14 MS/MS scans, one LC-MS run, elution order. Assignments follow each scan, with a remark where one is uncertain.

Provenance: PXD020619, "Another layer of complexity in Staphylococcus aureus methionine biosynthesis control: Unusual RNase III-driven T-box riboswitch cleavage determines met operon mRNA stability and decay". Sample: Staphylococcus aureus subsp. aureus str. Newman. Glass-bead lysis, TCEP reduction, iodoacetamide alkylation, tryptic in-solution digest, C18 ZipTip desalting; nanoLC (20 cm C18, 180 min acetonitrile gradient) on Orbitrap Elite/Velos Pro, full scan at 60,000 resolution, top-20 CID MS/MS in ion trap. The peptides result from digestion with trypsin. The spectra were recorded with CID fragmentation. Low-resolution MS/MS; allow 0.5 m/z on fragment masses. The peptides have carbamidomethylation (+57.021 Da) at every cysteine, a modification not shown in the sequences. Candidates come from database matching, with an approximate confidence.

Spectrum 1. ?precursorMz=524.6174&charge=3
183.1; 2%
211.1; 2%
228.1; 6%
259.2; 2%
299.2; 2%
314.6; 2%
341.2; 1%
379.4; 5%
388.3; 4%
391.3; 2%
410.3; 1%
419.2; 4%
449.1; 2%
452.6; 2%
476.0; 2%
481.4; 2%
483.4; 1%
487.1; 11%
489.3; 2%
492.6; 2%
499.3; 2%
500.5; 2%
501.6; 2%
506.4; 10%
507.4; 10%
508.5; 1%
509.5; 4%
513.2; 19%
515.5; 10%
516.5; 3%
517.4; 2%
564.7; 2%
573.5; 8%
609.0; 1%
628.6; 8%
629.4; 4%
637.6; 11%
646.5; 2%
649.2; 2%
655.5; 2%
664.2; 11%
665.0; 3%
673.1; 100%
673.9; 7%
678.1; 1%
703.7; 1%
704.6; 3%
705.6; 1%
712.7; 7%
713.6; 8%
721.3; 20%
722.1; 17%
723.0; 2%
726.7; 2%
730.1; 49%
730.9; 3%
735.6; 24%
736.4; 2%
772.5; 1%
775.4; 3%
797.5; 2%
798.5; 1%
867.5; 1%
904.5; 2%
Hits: {"LNAQKLEEENKQK": 0.99}
What each peak is: y11 2+ 673.1, y12 2+ 730.1, y12-NH3 2+ or y12-H2O 2+ 721.3, y12 3+ 487.1, y11-H2O 2+ or y11-NH3 2+ 664.2, y10 2+ 637.6, y9 2+ 573.5, b12 2+ 713.6, b2 228.1, y6 2+ 388.3, y8 2+ 509.5, y6 775.4, y5 646.5, b7 797.5, b7 iso1 798.5

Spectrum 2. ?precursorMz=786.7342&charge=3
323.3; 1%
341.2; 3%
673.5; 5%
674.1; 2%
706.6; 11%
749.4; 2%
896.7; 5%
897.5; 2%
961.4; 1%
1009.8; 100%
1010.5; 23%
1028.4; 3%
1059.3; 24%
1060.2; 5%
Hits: {"LKVPEPVNQNIYEMNREER": 0.90}
What each peak is: y16 2+ 1009.8, y17 2+ 1059.3, y17 3+ 706.6, y14 2+ 896.7, y16 3+ 673.5, b3 341.2, b17 2+ 1028.4, y18 3+ 749.4

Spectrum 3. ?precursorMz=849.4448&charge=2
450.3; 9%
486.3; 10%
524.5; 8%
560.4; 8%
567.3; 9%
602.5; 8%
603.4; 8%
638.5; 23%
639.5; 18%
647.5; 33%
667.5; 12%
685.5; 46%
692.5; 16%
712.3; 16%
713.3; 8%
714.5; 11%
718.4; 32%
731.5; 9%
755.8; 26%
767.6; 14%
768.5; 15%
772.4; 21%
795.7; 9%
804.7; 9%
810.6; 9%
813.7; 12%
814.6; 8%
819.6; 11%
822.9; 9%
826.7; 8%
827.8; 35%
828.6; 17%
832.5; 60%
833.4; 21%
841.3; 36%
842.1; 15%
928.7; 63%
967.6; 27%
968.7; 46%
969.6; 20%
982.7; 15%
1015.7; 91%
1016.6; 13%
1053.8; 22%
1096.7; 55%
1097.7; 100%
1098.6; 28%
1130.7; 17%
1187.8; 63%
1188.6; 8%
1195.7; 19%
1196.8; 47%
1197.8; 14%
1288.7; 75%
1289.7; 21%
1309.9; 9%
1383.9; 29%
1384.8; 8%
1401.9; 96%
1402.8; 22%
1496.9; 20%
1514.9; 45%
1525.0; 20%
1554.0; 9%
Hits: {"TSSNLVEISENHLVR": 0.99}
What each peak is: y9 1096.7, precursor-NH3 2+ 841.3, y8 967.6, y13 2+ 755.8, y5 638.5, y10 1195.7, y12 2+ 712.3, y6 767.6, b7-NH3 714.5, b5-NH3 486.3, b7 731.5, y4 524.5, b6 602.5

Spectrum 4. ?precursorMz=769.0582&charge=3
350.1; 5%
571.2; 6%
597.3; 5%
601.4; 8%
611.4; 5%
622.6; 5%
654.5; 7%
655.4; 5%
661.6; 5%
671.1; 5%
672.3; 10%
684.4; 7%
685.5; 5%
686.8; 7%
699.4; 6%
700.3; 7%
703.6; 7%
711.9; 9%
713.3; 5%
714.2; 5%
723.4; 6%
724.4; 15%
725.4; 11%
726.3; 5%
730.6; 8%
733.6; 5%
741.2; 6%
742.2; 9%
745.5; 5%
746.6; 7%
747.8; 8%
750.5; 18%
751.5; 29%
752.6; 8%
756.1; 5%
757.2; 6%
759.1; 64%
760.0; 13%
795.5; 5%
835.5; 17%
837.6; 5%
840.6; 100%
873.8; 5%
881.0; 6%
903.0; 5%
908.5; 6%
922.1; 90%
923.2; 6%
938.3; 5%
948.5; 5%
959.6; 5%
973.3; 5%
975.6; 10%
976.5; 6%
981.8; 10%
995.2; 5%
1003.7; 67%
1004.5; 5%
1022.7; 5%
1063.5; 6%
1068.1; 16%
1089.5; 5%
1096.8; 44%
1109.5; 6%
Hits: {"IGEYYYGSDDTLIEQAVIKK": 0.90}
What each peak is: y15 2+ 840.6, y16 2+ 922.1, y17 2+ 1003.7, y14 2+ 759.1, y19 2+ 1096.8, y18 2+ 1068.1, y13 2+ 730.6

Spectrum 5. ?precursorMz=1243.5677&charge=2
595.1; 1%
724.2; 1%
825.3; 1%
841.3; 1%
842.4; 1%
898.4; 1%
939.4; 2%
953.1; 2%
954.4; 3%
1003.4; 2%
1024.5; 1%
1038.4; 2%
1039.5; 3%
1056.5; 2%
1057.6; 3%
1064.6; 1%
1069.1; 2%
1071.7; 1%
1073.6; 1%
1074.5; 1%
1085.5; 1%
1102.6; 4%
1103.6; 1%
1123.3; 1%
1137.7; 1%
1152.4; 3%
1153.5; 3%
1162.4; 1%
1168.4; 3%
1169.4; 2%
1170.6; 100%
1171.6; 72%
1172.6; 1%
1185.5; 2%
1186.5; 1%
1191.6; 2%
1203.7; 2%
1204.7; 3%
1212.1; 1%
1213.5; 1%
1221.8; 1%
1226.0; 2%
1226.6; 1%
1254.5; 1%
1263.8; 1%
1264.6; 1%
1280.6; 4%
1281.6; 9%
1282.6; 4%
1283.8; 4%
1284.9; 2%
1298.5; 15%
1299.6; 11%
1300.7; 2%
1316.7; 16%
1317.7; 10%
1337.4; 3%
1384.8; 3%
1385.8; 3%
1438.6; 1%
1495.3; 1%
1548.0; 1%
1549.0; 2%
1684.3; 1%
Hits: {"IESACYTNYTIPPYYDSMVAK": 0.90}
What each peak is: y10 1170.6, y10 iso1 1171.6, b11 1316.7, b11-H2O 1298.5, b11 iso1 1317.7, b9 1102.6, y12 1384.8, b10-H2O 1185.5, b9 iso1 1103.6

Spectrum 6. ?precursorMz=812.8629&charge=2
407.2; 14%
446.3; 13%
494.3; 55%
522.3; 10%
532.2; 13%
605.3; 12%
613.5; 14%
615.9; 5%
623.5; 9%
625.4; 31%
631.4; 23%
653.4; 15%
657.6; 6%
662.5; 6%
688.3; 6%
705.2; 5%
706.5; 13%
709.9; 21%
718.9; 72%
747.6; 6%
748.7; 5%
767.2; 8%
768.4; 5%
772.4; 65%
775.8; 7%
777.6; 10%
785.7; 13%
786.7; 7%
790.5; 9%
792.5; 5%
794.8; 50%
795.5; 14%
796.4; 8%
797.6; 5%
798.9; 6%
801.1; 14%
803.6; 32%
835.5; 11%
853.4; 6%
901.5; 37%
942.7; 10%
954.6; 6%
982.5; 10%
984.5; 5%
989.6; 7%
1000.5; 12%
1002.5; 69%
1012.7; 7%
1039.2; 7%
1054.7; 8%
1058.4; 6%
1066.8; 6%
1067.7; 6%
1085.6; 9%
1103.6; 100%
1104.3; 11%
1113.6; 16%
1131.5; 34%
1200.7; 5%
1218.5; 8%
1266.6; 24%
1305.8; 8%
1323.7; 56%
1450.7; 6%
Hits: {"GMIGYTTEFMSMTR": 0.99}
What each peak is: y9 1103.6, y12 2+ 718.9, y8 1002.5, y6 772.4, y11 1323.7, y4 494.3, y7 901.5, b10 1131.5, precursor-H2O 2+ 803.6, y5 625.4, y10 1266.6, y12-H2O 2+ 709.9, b10-H2O 1113.6, y11-H2O 2+ 653.4, y3 407.2, b7-H2O 706.5, b6-H2O 605.3, b9 1000.5, b8-H2O 835.5, b9-H2O 982.5, b5 522.3, b6 623.5, b11 1218.5, b8 853.4, y11 2+ 662.5, b13 1450.7, b11-H2O 1200.7, y8-H2O 984.5

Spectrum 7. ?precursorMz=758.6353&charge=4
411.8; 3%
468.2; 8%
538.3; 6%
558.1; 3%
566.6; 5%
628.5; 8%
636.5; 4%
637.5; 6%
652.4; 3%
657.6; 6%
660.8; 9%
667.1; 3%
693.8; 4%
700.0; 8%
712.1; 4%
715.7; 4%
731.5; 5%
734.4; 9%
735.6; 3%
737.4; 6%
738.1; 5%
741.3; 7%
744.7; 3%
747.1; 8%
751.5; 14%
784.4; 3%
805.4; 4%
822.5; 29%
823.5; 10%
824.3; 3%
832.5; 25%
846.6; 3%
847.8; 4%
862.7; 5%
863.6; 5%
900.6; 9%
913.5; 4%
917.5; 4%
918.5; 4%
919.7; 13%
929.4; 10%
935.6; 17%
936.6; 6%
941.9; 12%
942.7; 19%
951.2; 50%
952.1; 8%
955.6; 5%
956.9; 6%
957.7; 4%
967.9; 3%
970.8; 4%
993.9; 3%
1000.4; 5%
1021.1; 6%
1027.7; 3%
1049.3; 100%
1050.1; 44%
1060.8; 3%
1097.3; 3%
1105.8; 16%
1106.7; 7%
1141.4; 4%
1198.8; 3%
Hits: {"YIVDKEVSMGYDHVYTPVLANVDLYK": 0.99}
What each peak is: b18 2+ 1049.3, b16 2+ 951.2, y7 822.5, b22 3+ 832.5, y8 935.6, b19 2+ 1105.8, y6 751.5, b16-H2O 2+ 941.9, y7 iso1 823.5, b15 2+ 900.6, y6-NH3 734.4, y8 iso1 936.6, y5 637.5, y4 538.3, y16 2+ 955.6, y6-NH3 iso1 735.6

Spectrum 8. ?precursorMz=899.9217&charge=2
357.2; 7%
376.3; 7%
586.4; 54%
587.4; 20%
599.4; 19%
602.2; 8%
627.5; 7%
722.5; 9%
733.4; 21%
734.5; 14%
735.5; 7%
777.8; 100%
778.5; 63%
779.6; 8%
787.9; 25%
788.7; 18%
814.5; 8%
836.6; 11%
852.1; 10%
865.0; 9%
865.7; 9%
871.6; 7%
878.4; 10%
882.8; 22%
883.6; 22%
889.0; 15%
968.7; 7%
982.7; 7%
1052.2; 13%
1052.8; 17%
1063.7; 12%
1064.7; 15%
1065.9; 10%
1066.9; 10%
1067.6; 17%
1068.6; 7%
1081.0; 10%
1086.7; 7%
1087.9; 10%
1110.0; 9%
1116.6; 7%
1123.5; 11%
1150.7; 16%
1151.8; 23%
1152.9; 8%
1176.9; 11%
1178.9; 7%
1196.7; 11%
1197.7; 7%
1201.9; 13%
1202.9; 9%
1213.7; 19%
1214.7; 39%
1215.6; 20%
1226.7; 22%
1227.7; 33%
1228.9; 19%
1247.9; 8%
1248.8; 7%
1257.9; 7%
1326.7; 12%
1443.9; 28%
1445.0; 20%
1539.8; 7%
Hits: {"MNPMVYCGLFPIDNK": 0.90}
What each peak is: y13 2+ 777.8, y5 586.4, y10 1226.7, y6 733.4, y5 iso1 587.4, b10 1213.7, y9 1063.7, b10-NH3 1196.7, b7-H2O 878.4, y3 376.3, b10-NH3 iso1 1197.7

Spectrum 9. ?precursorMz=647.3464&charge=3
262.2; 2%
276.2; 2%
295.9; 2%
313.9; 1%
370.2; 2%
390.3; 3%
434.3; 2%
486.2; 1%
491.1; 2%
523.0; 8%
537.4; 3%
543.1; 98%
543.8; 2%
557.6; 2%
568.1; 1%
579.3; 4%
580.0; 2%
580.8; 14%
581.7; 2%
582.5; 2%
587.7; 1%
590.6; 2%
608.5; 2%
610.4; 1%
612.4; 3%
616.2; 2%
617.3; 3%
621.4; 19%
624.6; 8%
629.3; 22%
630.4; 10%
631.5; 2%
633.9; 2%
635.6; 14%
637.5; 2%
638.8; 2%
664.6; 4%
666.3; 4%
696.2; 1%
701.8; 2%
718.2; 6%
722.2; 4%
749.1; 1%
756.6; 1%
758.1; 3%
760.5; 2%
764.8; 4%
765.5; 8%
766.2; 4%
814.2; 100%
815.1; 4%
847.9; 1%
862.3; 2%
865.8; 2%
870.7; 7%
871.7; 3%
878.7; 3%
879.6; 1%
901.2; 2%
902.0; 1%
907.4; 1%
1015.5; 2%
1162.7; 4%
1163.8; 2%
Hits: {"EALPSDAVIHFIGSLQSR": 0.99}
What each peak is: y15 2+ 814.2, y15 3+ 543.1, y6-H2O or y11 2+ 629.3, y16 3+ 580.8, y9 2+ 523.0, y14 2+ or b8-H2O 765.5, y16 2+ 870.7, b11-H2O 1162.7, y13 2+ 722.2, y10 2+ 579.3, b7-H2O 666.3, y12 2+ 664.6, y3 390.3, b11-H2O iso1 1163.8

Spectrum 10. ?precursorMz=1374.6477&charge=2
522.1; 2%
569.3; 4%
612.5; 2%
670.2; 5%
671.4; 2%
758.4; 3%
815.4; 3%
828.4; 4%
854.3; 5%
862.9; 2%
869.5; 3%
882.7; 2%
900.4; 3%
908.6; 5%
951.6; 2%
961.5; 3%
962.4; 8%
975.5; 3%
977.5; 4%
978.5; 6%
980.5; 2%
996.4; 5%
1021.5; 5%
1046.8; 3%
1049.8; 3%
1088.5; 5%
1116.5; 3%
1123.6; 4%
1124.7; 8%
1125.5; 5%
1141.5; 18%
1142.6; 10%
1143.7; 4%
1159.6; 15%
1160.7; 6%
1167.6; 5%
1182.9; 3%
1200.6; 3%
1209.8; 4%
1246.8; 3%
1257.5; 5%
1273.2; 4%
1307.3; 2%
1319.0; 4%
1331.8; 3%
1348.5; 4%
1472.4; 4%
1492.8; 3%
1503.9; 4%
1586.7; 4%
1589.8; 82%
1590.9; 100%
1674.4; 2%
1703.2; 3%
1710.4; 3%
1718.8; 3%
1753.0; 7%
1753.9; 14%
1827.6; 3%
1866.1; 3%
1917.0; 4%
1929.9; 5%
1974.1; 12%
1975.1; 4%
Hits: {"ALFNASATGYYPPDLFMSYTEVYK": 0.60}
What each peak is: y13 iso1 1590.9, y13 1589.8, b11-H2O 1141.5, b11 1159.6, y14 1753.0, b11 iso1 1160.7, b10-H2O 978.5, b18-NH3 1929.9, y9 1167.6, b10 996.4, y12 1492.8, b9-H2O 815.4, b8-H2O 758.4

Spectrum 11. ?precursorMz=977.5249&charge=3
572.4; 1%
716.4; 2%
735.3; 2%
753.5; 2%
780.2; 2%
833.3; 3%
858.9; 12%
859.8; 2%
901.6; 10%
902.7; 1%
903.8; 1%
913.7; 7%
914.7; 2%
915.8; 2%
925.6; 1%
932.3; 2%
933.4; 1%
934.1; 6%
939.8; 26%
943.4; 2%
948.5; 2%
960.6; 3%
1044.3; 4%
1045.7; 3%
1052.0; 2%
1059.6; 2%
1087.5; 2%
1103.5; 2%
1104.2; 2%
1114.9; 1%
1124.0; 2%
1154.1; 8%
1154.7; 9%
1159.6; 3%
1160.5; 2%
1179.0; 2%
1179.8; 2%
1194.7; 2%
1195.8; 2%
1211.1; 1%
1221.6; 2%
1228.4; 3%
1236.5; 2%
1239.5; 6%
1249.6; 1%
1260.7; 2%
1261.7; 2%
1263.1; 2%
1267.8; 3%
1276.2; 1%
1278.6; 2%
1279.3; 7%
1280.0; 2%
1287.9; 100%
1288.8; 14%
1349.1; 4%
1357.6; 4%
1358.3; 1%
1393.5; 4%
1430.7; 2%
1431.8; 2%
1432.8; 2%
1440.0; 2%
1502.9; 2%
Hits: {"DNKPGITNLISIYAGLTDMPIKDIEAK": 0.90}
What each peak is: y24 3+ 858.9, y25 3+ 901.6, y21 2+ 1154.1, y8 913.7, y10 1159.6, y10 iso1 1160.5, y13 1430.7, y13 iso1 1431.8, y8 iso1 914.7

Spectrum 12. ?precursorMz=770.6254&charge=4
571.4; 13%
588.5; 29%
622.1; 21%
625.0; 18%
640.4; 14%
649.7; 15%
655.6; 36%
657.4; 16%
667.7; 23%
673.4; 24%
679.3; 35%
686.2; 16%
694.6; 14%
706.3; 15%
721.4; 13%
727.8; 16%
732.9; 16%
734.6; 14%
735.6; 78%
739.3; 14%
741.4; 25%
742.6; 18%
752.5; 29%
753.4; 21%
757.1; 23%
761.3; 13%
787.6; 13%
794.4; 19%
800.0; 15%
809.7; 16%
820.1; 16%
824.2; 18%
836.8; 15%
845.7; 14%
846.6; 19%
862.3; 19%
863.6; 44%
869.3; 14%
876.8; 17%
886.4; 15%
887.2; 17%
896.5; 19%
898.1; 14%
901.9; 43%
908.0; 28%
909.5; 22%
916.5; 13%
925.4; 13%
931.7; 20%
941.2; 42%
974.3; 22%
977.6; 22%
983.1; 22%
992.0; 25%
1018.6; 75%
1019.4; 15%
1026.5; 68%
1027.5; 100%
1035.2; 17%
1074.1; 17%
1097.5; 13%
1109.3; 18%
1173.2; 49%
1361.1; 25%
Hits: {"GKENAFFDPNTEMGLTETAYQFTAGVLK": 0.90}
What each peak is: b19 2+ 1027.5, y7 735.6, b19-H2O 2+ 1018.6, y9 1026.5, b21 2+ 1173.2, y8 863.6, y6 588.5, b25 2+ 1361.1, b18 2+ 992.0, b8 909.5, b7 794.4, y8-NH3 846.6, b20 2+ 1109.3, y15 2+ 800.0

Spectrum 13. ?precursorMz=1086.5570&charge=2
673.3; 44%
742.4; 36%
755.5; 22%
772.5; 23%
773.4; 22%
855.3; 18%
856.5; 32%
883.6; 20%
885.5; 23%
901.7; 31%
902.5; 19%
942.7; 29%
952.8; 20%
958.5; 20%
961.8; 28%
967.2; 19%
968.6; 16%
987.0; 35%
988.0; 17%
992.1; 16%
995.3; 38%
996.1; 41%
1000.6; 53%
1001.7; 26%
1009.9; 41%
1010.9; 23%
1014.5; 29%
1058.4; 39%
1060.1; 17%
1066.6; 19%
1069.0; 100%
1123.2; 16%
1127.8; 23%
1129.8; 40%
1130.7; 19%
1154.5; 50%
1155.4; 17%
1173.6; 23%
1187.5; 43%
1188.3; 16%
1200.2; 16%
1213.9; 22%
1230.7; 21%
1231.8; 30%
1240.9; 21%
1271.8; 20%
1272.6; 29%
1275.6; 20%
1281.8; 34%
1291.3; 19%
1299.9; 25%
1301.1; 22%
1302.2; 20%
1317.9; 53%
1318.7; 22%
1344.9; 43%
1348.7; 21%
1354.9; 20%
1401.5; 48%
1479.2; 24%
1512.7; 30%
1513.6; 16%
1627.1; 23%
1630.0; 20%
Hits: {"(-17.03)-QAPAFDELSTEVQILETGIK": 0.90}
What each peak is: y9 1000.6, y12 1317.9, y10 1129.8, b7 742.4, y8 901.7, b14 1512.7, y9 iso1 1001.7, y12 iso1 1318.7, y11 1230.7, b12 1271.8, y10 iso1 1130.7, y8 iso1 902.5, b14 iso1 1513.6

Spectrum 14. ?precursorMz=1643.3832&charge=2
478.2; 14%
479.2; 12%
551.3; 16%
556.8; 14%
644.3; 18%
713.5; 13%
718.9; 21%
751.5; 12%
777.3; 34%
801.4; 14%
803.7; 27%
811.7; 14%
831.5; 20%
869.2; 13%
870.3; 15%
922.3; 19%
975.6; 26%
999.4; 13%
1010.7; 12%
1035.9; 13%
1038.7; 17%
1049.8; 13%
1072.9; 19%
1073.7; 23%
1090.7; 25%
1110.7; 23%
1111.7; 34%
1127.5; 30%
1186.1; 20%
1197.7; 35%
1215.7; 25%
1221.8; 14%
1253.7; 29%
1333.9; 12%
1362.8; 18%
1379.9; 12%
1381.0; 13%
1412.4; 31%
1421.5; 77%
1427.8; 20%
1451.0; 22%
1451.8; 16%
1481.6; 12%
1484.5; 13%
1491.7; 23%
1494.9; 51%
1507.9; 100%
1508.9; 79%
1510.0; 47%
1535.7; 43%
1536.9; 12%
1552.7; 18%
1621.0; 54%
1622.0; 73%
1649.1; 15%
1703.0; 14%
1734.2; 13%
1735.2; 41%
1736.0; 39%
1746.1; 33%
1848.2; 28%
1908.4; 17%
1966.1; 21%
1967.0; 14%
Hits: {"GNQFPEGVNALSPQIIIGAQYIQAAGVAFALK": 0.90}
What each peak is: y15 1507.9, y15 iso1 1508.9, y16 1621.0, b15-NH3 1535.7, b12-NH3 1197.7, b11 1127.5, y10 975.6, b11-NH3 1110.7, y14 1451.0, y13-NH3 or y27-H2O 2+ 1362.8, b15 1552.7, y4 478.2, a8 801.4, b7-NH3 713.5, y13 iso1 1381.0, y17 1734.2, b15-NH3 iso1 1536.9, y13 1379.9